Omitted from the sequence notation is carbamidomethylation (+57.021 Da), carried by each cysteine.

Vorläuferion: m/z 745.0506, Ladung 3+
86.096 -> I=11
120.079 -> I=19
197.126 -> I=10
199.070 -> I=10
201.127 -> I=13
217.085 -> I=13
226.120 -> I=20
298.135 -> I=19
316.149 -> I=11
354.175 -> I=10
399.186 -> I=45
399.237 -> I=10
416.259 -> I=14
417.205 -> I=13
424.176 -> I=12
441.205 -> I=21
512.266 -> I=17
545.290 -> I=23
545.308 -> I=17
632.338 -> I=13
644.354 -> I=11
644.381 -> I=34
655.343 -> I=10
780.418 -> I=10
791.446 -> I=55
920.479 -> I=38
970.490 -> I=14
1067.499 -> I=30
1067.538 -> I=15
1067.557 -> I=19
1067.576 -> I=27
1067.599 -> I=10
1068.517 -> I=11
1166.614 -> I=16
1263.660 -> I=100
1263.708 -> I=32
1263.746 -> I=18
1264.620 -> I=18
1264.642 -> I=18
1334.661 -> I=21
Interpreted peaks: 1263.660 (y10) | 791.446 (y6) | 399.186 (b4-H2O) | 920.479 (y7) | 644.381 (y5) | 226.120 (internal-PQ) | 120.079 (imm F) | 1067.557 (y8) | 298.135 (b3-H2O) | 512.266 (b5-H2O) | 545.308 (y4) | 1166.614 (b12) | 1067.538 (b11) | 970.490 (b10) | 416.259 (y3) | 632.338 (y10++) | 217.085 (b2) | 417.205 (b4) | 86.096 (imm L/I) | 316.149 (b3) | 199.070 (b2-H2O) | 780.418 (y13++) | 399.237 (y3-NH3)
First choice: DTVTISGPQAPVFEFVEQLR (0.99)
Modifications: none
Chemical formula: C101H157N25O32
Calculated mass: 2232.1426 Da
Mass error: -5.7 ppm
Backbone bonds with an ion: 12 of 19
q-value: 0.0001
Protein's organism: Homo sapiens
Observed mass: 2232.130 Da
Residues whose order the peaks leave open: D1-T2, I5-G7, P8-A10, Q18-R20

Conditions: organism=Homo sapiens. Experimental condition: strain: induced pluripotent stem cell line 606A1, passage 46; material: cell lysate. The protease here was trypsin. Instrument for these spectra: TripleTOF 5600.